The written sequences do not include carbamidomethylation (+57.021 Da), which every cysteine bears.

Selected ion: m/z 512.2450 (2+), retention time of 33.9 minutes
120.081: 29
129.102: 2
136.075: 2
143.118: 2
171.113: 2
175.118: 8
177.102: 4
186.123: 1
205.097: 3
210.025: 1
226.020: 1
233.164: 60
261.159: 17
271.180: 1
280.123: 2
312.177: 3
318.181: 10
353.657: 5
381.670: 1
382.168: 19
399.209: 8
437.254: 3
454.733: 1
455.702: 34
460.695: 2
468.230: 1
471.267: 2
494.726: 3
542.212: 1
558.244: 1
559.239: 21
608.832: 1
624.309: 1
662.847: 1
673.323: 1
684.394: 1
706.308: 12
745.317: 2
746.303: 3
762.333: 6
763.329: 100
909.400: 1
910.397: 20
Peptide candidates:
1. LFGFCSHR (confidence 0.99)
PTMs: only the fixed ones | Formula: C46H66N14O11S | Calculated monoisotopic mass: 1022.4756 Da | Mass error: -0.2 ppm | Bonds covered: 7 of 7 | Neutral mass: 1022.475 Da | Residues whose order the peaks leave open: none
Fragment matches:
- imm. F, 120.081
- y1+, 175.118
- internal FG-CO, 177.102
- internal FG, 205.097
- a2+, 233.164
- b2+, 261.159
- y4++, 280.123
- y2+, 312.177
- b3+, 318.181
- y5++, 353.657
- y6++, 382.168
- y3+, 399.209
- y7++, 455.702
- y4-NH3+, 542.212
- y4+, 559.239
- y5+, 706.308
- y6-H2O+, 745.317
- y6-NH3+, 746.303
- y6+, 763.329
- y7+, 910.397

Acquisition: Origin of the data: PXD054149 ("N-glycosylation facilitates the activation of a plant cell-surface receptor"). The sample originates from Arabidopsis thaliana. Experimental condition: material: seedlings, MIK2-HA gel band; genotype: 35S::MIK2-HA overexpression; time: 2 weeks; medium: 1/2 MS plates; extract: anti-HA immunoprecipitation, in-gel trypsin digest. Digestion enzyme: trypsin. Which instrument and fragmentation? Orbitrap Fusion Lumos and HCD.